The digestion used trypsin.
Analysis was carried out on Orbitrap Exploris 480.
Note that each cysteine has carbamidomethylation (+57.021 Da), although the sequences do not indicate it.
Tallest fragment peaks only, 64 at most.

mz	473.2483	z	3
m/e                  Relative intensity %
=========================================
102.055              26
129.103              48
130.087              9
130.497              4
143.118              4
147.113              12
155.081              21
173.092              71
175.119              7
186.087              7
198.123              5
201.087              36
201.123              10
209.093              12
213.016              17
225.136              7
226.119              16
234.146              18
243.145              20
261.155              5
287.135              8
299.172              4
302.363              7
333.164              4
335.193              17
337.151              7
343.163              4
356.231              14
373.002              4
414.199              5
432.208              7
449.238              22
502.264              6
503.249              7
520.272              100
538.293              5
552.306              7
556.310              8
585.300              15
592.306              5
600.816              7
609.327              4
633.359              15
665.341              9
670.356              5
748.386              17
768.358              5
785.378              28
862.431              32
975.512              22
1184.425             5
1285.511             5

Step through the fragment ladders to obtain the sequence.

The uncharged mass of the precursor at m/z 473.2483 (3+) is 1416.723 Da.

Reading the y ions from the C-terminus, with water plus a proton (19.018) as the start:
y1 147.113: +128.095 = K
y2 234.146: +87.033 = S
y3 335.193: +101.047 = T
y4 449.238: +114.045 = N
y5 520.272: +71.034 = A
y6 633.359: +113.087 = L/I
y7 748.386: +115.027 = D
y8 862.431: +114.045 = N
y9 975.512: +113.081 = L/I
Subtract the last y ion from the whole peptide (MH+): 442.22 = an unassigned stretch

Stepping through the b ions from the N-terminus, beginning from a proton (1.007):
b2 201.087: +200.080 = a gap that fits A + E (order open)
b? 556.310: +355.223 = an unassigned stretch
b? 670.356: +114.046 = N
b? 785.378: +115.022 = D

Between the cleavages of b 201.087 and y 975.512, by the precursor mass: 242.14 = a gap that fits E + L/I, or K + N (order open)

Partial sequence: <gap 200.080><gap 242.14>LNDLANTSK. Any L could be I.

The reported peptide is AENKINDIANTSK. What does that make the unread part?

Gap 200.080 -> AE (200.080)
Gap 242.14 -> NK (242.138)
The whole peptide comes to 1416.721 Da, against 1416.723 measured.

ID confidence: 99%
Annotation: y1 +K 147.11, y2 +S 234.15, y3 +T 335.19, y4 +N 449.24, y5 +A 520.27, y6 +I 633.36, y7 +D 748.39, y8 +N 862.43, y9 +I 975.51, y10++ +K 552.31, y11++ +N 609.33, b2 +AE 201.09, b5 +NKI 556.31, b6 +N 670.36, b7 +D 785.38, y1-H2O 129.10, y1-NH3 130.09, y4-NH3 432.21, y5-H2O 502.26, y5-NH3 503.25, y11-NH3++ 600.82, y12-NH3++ 665.34, b7-NH3 768.36, a2 173.09, a3 287.14, internal AN 186.09, internal NK 243.15, internal IAN 299.17, internal IND 343.16, internal NKI 356.23, internal NDIA 414.20, Imm-E 102.06